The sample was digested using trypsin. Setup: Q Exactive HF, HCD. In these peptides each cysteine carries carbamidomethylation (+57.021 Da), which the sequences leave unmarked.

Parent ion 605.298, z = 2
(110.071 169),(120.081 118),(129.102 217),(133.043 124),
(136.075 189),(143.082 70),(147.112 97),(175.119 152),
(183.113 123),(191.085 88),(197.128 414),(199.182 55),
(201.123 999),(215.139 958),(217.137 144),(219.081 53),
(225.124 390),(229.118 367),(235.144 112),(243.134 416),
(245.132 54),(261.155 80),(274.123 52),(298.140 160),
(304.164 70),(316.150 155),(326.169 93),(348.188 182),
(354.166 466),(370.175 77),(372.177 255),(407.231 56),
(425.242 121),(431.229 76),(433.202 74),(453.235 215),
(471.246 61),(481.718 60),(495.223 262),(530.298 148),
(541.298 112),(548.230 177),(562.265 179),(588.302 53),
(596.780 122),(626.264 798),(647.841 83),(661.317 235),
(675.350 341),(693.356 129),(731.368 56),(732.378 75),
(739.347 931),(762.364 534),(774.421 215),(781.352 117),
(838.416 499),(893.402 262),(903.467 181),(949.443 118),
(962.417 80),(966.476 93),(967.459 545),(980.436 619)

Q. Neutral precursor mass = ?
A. A neutral mass of 1208.581 Da follows from (m/z − 1.00728) × 2.

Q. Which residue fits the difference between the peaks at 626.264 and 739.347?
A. It works out to 113.083, which fits leucine or isoleucine (L/I) (residue mass 113.084).

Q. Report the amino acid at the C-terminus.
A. It is lysine (K).

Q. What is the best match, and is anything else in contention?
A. ELEVLMM[Oxidation]SNK, probability 0.95

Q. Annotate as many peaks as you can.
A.
201.123,int(EV-CO)
215.139,a2
739.347,y6
626.264,y5
967.459,y8
838.416,y7
354.166,b3-H2O
243.134,b2
225.124,b2-H2O
229.118,int(EV)
675.350,y6-CH4SO
495.223,y4
372.177,b3
129.102,y1-H2O
453.235,b4-H2O
774.421,y7-CH4SO
348.188,y3
903.467,y8-CH4SO
562.265,y5-CH4SO
217.137,int(LM-CO)
596.780,precursor-NH3^2+
949.443,b8
147.112,y1
261.155,y2
370.175,y6^2+
471.246,b4
245.132,int(LM)